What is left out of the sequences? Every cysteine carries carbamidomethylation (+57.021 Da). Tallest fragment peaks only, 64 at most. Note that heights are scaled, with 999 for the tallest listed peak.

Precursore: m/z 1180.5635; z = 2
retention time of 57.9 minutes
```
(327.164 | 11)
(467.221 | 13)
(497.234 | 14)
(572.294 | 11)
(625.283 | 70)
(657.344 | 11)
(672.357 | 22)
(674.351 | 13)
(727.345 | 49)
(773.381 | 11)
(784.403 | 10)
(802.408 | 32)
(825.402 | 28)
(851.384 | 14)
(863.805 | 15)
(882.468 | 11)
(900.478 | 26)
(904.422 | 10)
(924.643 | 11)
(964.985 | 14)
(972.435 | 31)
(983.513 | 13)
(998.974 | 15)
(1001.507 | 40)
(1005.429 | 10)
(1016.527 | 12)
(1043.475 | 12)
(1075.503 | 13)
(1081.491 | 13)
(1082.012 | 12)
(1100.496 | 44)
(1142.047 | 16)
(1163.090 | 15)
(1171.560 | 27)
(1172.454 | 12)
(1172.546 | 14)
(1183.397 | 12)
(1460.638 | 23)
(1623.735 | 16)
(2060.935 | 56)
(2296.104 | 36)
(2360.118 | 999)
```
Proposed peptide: SLVSGGATQVTGTTGAM[Oxidation]VTSDTFR
Posterior probability: 90%
Modifications: oxidation on M17 | Chemical formula: C97H162N28O38S | Calculated mass: 2359.1326 Da | Precursor mass error: -8.5 ppm | Explained intensity: 76% | Cleavages seen: 9 of 23 | Protein match: Desmoglein 2 (DSG2, A0AAA9RYG1) | Residues: 873-896 | Protein's organism: Bos taurus | Residues the ladder does not order: S1-V3, S4-A7, T8-V10, G12-T14, V18-T19, S20-R24
Labelled peaks: 2360.118 = parent, 625.283 = y5, 2060.935 = y21, 1100.496 = y10, 1001.507 = b11, 972.435 = y8, 825.402 = y7, 1171.560 = parent-H2O^2, 900.478 = b10, 1460.638 = y14, 983.513 = b11-H2O, 1043.475 = y9, 882.468 = b10-H2O, 572.294 = b7

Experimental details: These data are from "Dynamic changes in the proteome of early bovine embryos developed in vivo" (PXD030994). The origin of the sample is Bos taurus. Conditions of this sample: strain: Holstein (donor dams); material: pooled embryos; setting: developed in vivo; time: blastocyst. The enzyme used for digestion was trypsin. The data come from timsTOF Pro.